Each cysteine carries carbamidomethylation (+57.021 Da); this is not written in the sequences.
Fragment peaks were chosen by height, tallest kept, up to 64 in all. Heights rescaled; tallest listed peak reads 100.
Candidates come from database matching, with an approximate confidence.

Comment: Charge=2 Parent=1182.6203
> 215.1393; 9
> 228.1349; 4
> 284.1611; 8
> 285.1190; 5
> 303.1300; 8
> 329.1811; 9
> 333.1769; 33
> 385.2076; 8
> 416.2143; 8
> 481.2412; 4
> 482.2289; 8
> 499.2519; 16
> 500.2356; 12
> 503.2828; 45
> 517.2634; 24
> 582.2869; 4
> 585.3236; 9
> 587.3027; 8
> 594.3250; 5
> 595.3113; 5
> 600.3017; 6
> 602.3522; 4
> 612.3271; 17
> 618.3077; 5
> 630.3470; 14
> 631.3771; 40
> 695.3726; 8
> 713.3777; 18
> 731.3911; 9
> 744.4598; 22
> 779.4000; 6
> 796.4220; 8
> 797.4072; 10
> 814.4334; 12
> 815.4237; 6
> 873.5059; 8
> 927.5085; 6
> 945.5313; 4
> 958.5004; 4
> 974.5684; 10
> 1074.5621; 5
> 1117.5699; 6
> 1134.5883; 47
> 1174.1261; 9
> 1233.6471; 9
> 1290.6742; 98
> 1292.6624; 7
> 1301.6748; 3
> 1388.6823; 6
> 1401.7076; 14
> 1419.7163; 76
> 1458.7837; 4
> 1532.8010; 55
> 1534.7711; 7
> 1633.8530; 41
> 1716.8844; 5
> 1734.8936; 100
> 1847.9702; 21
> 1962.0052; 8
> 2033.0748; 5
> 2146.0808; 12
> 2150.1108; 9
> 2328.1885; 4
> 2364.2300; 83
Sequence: LTSTNLTTLEGVCTEIKGIGEK - firm
PTMs: only the fixed ones; Precursor error: +0.3 ppm; Explained intensity: 87%; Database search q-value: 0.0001; Measured neutral mass: 2363.226 Da
Annotation:
* 215.1393 = b2
* 228.1349 = NL internal
* 284.1611 = b3-18
* 285.1190 = STN-18 internal
* 303.1300 = STN internal
* 329.1811 = TNL internal
* 333.1769 = y3
* 385.2076 = b4-18
* 416.2143 = STNL internal
* 499.2519 = b5-18
* 500.2356 = b5-17
* 503.2828 = y5
* 517.2634 = b5
* 602.3522 = a6
* 612.3271 = b6-18
* 630.3470 = b6
* 631.3771 = y6
* 713.3777 = b7-18
* 731.3911 = b7
* 744.4598 = y7
* 814.4334 = b8-18
* 815.4237 = b8-17
* 873.5059 = y8
* 927.5085 = b9-18
* 945.5313 = b9
* 974.5684 = y9
* 1074.5621 = b10
* 1117.5699 = y10-17
* 1134.5883 = y10
* 1174.1261 = precursor-17^2+
* 1233.6471 = y11
* 1290.6742 = y12
* 1401.7076 = y13-18
* 1419.7163 = y13
* 1532.8010 = y14
* 1633.8530 = y15
* 1716.8844 = y16-18
* 1734.8936 = y16
* 1847.9702 = y17
* 1962.0052 = y18
* 2150.1108 = y20
* 2364.2300 = precursor

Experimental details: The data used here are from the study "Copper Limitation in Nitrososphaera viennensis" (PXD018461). Biological source: Nitrososphaera viennensis EN76. Sample conditions: strain: EN76; material: cells; treatment: copper limitation (TETA chelator); time: 13 days; extract: TRIzol protein extract. The digest was prepared with trypsin. Instrument | Q Exactive Plus. The peak lists were processed by MaxQuant, which moves fragments of known charge to their 1+ m/z.